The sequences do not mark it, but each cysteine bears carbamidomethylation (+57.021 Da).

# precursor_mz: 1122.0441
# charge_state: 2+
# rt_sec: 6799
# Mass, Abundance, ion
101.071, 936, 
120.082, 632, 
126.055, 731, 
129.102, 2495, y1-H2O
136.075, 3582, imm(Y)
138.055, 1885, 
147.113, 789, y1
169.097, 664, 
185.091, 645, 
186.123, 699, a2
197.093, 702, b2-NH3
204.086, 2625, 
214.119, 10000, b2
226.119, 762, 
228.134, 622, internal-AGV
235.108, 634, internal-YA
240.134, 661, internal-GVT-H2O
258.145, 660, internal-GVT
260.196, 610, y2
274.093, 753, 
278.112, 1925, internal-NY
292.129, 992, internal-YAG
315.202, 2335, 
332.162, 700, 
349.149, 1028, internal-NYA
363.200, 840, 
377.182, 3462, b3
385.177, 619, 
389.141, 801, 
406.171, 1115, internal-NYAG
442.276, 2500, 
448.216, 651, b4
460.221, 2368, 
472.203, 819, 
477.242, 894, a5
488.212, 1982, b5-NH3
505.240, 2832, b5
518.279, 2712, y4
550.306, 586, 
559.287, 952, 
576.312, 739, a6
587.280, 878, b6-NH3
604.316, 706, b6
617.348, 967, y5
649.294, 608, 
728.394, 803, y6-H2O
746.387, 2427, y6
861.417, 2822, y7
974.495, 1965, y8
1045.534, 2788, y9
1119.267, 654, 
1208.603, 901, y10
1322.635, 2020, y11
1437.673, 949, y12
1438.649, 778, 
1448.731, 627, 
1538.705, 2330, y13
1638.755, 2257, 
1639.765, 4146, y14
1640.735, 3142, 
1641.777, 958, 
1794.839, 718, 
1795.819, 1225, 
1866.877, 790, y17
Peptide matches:
1. VNYAGVTTN[+0.9840]NYALDEVEELK, very likely
Elemental formula: C98H151N23O37 | Calculated monoisotopic mass: 2242.0641 Da | Mass error: +4.2 ppm | Intensity explained: 66% | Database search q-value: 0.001 | Protein: Photosystem I reaction center subunit IV (D9Q98_003953, A0A9D4TRA9) | Location: 79-98 | Stretches of unproven order: V1-N2

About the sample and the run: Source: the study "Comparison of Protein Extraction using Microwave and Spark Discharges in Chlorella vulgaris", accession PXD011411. The specimen is from Chlorella vulgaris. The study compares protein extraction from the green alga Chlorella vulgaris by classical microwave treatment and by a self-developed spark discharge (plasma), and looks at protein modifications to judge which method is gentler. Proteins were recovered from the supernatant and the pellet, processed either directly after treatment or after 2 h incubation on ice. Sample conditions: material: whole cells; treatment: spark discharge; extract: pellet; time: directly processed. Peptides were produced with trypsin as the protease. Note that the data were acquired on Q Exactive with HCD fragmentation.